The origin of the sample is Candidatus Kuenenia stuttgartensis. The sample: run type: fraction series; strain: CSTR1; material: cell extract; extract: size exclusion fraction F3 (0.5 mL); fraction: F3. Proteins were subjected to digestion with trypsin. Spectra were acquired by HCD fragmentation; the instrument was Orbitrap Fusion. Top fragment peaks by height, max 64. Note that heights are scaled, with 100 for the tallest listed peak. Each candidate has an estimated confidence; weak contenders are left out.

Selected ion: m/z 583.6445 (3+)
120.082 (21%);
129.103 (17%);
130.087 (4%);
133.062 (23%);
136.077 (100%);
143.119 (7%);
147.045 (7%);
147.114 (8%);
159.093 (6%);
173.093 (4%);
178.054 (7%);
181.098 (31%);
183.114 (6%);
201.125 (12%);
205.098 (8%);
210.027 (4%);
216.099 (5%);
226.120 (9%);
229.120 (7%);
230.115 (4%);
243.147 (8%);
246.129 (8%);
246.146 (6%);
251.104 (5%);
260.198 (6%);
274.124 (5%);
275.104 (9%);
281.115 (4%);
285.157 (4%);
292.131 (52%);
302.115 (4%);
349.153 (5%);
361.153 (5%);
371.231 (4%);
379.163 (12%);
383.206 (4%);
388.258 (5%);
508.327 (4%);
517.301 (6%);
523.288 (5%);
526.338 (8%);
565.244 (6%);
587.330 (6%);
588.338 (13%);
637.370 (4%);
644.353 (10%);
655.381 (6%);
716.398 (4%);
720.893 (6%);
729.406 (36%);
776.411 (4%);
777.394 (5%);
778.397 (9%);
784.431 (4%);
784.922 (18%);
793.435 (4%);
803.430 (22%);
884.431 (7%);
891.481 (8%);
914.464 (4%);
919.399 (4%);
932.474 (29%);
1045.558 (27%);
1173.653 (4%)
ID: YQGINKLESQAEQLK
Match confidence: 99%
Modified residues: none
Chemical formula: C76H125N21O26
Calculated monoisotopic mass: 1747.9105 Da
Cleavages seen: 14 of 14
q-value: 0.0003
Protein's organism: Kuenenia stuttgartiensis
Neutral mass: 1747.912 Da
Specificity: one end was not made by the enzyme
Order not fixed by the main ion series: none
Fragment ions: 129.103 is y1-H2O+ | 130.087 is y1-NH3+ | 136.077 is imm Y | 147.114 is y1+ | 216.099 is SQ internal | 243.147 is NK internal | 260.198 is y2+ | 274.124 is b2-H2O+ | 275.104 is b2-NH3+ | 285.157 is GIN internal | 292.131 is b2+ | 349.153 is b3+ | 371.231 is y3-NH3+ | 388.258 is y3+ | 517.301 is y4+ | 523.288 is y9++ | 587.330 is y10++ | 588.338 is y5+ | 644.353 is y11++ | 716.398 is y6+ | 720.893 is y13-NH3++ | 729.406 is y13++ | 784.431 is y14-H2O++ | 784.922 is y14-NH3++ | 793.435 is y14++ | 803.430 is y7+ | 914.464 is y8-H2O+ | 932.474 is y8+ | 1045.558 is y9+ | 1173.653 is y10+